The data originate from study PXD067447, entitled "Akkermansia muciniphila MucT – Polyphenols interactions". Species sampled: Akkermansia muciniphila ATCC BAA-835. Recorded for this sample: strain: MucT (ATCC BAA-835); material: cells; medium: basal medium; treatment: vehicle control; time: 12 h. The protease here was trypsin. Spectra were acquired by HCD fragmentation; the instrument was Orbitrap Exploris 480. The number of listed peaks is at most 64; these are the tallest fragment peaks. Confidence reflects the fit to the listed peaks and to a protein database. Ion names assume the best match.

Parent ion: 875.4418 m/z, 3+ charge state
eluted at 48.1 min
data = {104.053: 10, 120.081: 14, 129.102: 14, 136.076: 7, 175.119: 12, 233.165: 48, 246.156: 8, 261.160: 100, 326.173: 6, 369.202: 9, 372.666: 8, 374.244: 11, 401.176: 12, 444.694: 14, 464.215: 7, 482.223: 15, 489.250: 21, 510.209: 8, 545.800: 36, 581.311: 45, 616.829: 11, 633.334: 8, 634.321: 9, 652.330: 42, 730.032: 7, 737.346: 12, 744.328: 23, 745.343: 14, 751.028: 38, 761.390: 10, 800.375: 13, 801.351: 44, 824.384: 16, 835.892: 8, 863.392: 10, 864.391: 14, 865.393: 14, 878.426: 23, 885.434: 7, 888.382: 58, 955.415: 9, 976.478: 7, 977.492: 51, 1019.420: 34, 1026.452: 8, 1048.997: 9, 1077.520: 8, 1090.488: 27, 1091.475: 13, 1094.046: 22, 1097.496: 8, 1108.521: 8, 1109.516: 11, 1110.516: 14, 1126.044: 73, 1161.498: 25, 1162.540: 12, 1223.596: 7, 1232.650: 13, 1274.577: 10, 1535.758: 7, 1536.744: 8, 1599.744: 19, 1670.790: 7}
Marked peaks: [(175.119, "y1+ +R"), (369.202, "y3+ +GH"), (744.328, "y6+ +PMM(ox)"), (372.666, "y6++"), (801.351, "y7+ +G"), (401.176, "y7++"), (888.382, "y8+ +S"), (444.694, "y8++"), (1019.420, "y9+ +M"), (510.209, "y9++"), (1161.498, "y11+ +AA"), (1274.577, "y12+ +L"), (1599.744, "y15+ +PEV"), (800.375, "y15++"), (1670.790, "y16+ +A"), (835.892, "y16++"), (885.434, "y17++ +V"), (1048.997, "y20++ +PTE"), (1077.520, "y21++ +G"), (1126.044, "y22++ +P"), (751.028, "y22+++"), (261.160, "b2+ +LF"), (374.244, "b3+ +I"), (737.346, "y7-CH4SO+"), (824.384, "y8-CH4SO+"), (1097.496, "y11-CH4SO+"), (233.165, "a2+"), (326.173, "internal PEV"), (482.223, "internal PGPTE"), (104.053, "imm(M)"), (120.081, "imm(F)")]
Rank 1: LFIPGPTEVAPEVLAAMSGPMM(ox)GHR
Confidence in the match: low
Other contenders: LFIPGPTEVAPEVLAAMSGPM(ox)MGHR (low)
Localization is not certain.